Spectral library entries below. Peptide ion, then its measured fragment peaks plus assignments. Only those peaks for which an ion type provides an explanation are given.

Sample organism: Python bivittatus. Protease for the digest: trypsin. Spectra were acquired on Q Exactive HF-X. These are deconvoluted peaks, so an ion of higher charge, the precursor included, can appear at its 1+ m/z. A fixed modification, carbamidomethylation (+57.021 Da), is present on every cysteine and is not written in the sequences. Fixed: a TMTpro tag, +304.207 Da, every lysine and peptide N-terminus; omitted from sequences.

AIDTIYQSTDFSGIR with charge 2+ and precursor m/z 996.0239
```text
- [120.081:2] <imm. F>
- [136.076:2] <imm. Y>
- [158.092:2] <y(1)-NH3>
- [175.119:10] <y(1)>
- [292.129:2] <internal YQ>
- [305.214:6] <cleaved tag>
- [328.198:1] <y(3)-NH3>
- [345.224:2] <y(3)>
- [348.256:5] <a(1)>
- [376.251:19] <b(1)>
- [415.230:2] <y(4)-NH3>
- [432.256:2] <y(4)>
- [461.340:2] <a(2)>
- [489.335:7] <b(2)>
- [562.297:1] <y(5)-NH3>
- [579.325:35] <y(5)>
- [604.362:17] <b(3)>
- [677.415:1] <a(4)>
- [687.399:2] <b(4)-H2O>
- [694.350:2] <y(6)>
- [705.409:8] <b(4)>
- [790.500:2] <a(5)>
- [795.399:2] <y(7)>
- [800.484:2] <b(5)-H2O>
- [818.494:11] <b(5)>
- [882.433:5] <y(8)>
- [981.558:6] <b(6)>
- [993.464:1] <y(9)-NH3>
- [1010.489:4] <y(9)>
- [1109.615:4] <b(7)>
- [1173.552:11] <y(10)>
- [1196.648:1] <b(8)>
- [1286.637:4] <y(11)>
- [1369.667:2] <y(12)-H2O>
- [1387.685:25] <y(12)>
- [1412.721:5] <b(10)>
- [1502.711:9] <y(13)>
- [1615.796:10] <y(14)>
- [1991.038:100] <prec>
```
Probability: 0.99

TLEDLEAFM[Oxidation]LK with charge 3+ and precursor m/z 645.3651
```text
- [120.081:40] <imm. F>
- [191.118:2] <internal AF-CO>
- [201.087:2] <internal EA>
- [201.124:3] <internal DL-CO>
- [215.139:1] <internal LE-CO>
- [219.113:2] <internal AF>
- [229.118:2] <internal DL>
- [243.134:5] <internal LE>
- [245.077:2] <internal ED>
- [295.111:6] <internal FM[Oxidation]>
- [305.214:10] <cleaved tag>
- [358.161:5] <internal LED>
- [366.148:2] <internal AFM[Oxidation]>
- [406.262:9] <b(1)>
- [429.758:1] <y(4)^2+>
- [451.320:74] <y(1)>
- [501.335:1] <b(2)-H2O>
- [519.346:13] <b(2)>
- [564.404:52] <y(2)>
- [647.441:22] <y(3)-CH4SO>
- [648.388:2] <b(3)>
- [711.439:17] <y(3)>
- [763.416:100] <b(4)>
- [794.509:12] <y(4)-CH4SO>
- [848.504:2] <a(5)>
- [858.504:5] <y(4)>
- [865.544:6] <y(5)-CH4SO>
- [876.500:46] <b(5)>
- [929.545:3] <y(5)>
- [977.546:4] <a(6)>
- [1005.542:48] <b(6)>
- [1076.579:35] <b(7)>
```
Probability: 0.99

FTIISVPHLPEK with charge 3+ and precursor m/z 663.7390
```text
- [110.072:20] <imm. H>
- [120.081:8] <imm. F>
- [183.113:3] <internal IS-H2O>
- [201.123:1] <internal IS>
- [207.124:20] <internal PH-CO>
- [223.156:2] <internal HL-CO>
- [235.119:42] <internal PH>
- [251.150:3] <internal HL>
- [305.214:8] <cleaved tag>
- [348.203:8] <internal PHL>
- [421.217:1] <internal SVPH>
- [424.288:1] <a(1)>
- [451.320:26] <y(1)>
- [452.283:6] <b(1)>
- [535.320:2] <b(2)-H2O>
- [553.331:13] <b(2)>
- [562.350:1] <y(2)-H2O>
- [580.362:6] <y(2)>
- [638.419:3] <a(3)>
- [648.403:4] <b(3)-H2O>
- [666.414:28] <b(3)>
- [677.415:100] <y(3)>
- [779.498:23] <b(4)>
- [790.500:16] <y(4)>
- [848.520:50] <b(5)-H2O>
- [866.531:34] <b(5)>
- [927.559:3] <y(5)>
- [937.606:1] <a(6)>
- [947.589:33] <b(6)-H2O>
- [965.599:16] <b(6)>
- [1024.610:11] <y(6)>
- [1199.710:12] <b(8)>
- [1312.791:1] <b(9)>
```
Probability: 0.99

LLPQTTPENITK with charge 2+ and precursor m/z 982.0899
```text
- [226.119:4] <internal PQ>
- [305.214:21] <cleaved tag>
- [309.156:1] <internal PQT-H2O>
- [327.167:2] <internal PQT>
- [341.146:2] <internal PEN>
- [390.304:16] <a(1)>
- [418.299:89] <b(1)>
- [428.213:3] <internal PQTT>
- [451.320:32] <y(1)>
- [454.230:2] <internal PENI>
- [503.388:9] <a(2)>
- [531.383:100] <b(2)>
- [552.368:27] <y(2)>
- [628.436:2] <b(3)>
- [665.451:7] <y(3)>
- [728.498:2] <a(4)>
- [756.494:9] <b(4)>
- [779.495:11] <y(4)>
- [839.529:2] <b(5)-H2O>
- [857.541:4] <b(5)>
- [858.545:4] <b(5) 13C>
- [940.581:7] <b(6)-H2O>
- [958.589:7] <b(6)>
- [959.593:8] <b(6) 13C>
- [987.587:3] <y(6)-H2O>
- [1005.590:67] <y(6)>
- [1106.639:13] <y(7)>
- [1184.687:3] <b(8)>
- [1189.673:2] <y(8)-H2O>
- [1207.686:12] <y(8)>
- [1298.726:3] <b(9)>
- [1318.719:2] <y(9)-NH3>
- [1335.747:3] <y(9)>
- [1411.817:4] <b(10)>
- [1415.783:4] <y(10)-NH3>
- [1432.797:64] <y(10)>
```
Probability: 0.99

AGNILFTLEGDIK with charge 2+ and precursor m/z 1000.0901
```text
- [120.081:4] <imm. F>
- [215.139:2] <internal TL>
- [243.134:2] <internal LE>
- [305.214:19] <cleaved tag>
- [348.257:6] <a(1)>
- [376.251:21] <b(1)>
- [433.273:6] <b(2)>
- [451.320:50] <y(1)>
- [519.319:3] <a(3)>
- [547.316:28] <b(3)>
- [564.404:40] <y(2)>
- [632.405:15] <a(4)>
- [660.400:40] <b(4)>
- [679.431:6] <y(3)>
- [719.425:3] <y(4)-NH3>
- [736.453:25] <y(4)>
- [745.489:4] <a(5)>
- [773.484:43] <b(5)>
- [865.495:18] <y(5)>
- [892.559:6] <a(6)>
- [920.553:26] <b(6)>
- [993.604:2] <a(7)>
- [1003.588:8] <b(7)-H2O>
- [1021.601:18] <b(7)>
- [1062.598:2] <y(7)-NH3>
- [1079.628:23] <y(7)>
- [1106.687:2] <a(8)>
- [1116.672:7] <b(8)-H2O>
- [1134.685:7] <b(8)>
- [1226.696:20] <y(8)>
- [1263.727:14] <b(9)>
- [1320.753:5] <b(10)>
- [1339.780:16] <y(9)>
- [1435.774:23] <b(11)>
- [1452.863:3] <y(10)>
- [1548.861:7] <b(12)>
- [1623.927:7] <y(12)>
- [1999.172:100] <prec>
```
Probability: 0.99

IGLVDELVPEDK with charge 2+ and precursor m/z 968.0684
```text
- [305.214:11] <cleaved tag>
- [358.160:1] <internal DEL>
- [390.303:10] <a(1)>
- [418.298:25] <b(1)>
- [451.319:24] <y(1)>
- [457.229:1] <internal LVDE>
- [475.319:10] <b(2)>
- [560.409:5] <a(3)>
- [566.346:9] <y(2)>
- [588.403:17] <b(3)>
- [659.477:2] <a(4)>
- [687.472:14] <b(4)>
- [695.389:2] <y(3)>
- [774.430:3] <y(4)-H2O>
- [792.441:100] <y(4)>
- [802.498:20] <b(5)>
- [891.510:11] <y(5)>
- [903.546:3] <a(6)>
- [931.541:25] <b(6)>
- [959.063:2] <prec-H2O^2+>
- [1004.594:4] <y(6)>
- [1016.630:4] <a(7)>
- [1044.625:37] <b(7)>
- [1115.622:2] <y(7)-H2O>
- [1115.699:4] <a(8)>
- [1125.682:1] <b(8)-H2O>
- [1133.636:6] <y(7)>
- [1143.693:39] <b(8)>
- [1248.663:5] <y(8)>
- [1347.732:3] <y(9)>
- [1369.786:1] <b(10)>
- [1484.814:3] <b(11)>
- [1517.838:4] <y(11)>
- [1935.126:44] <prec>
```
Probability: 0.99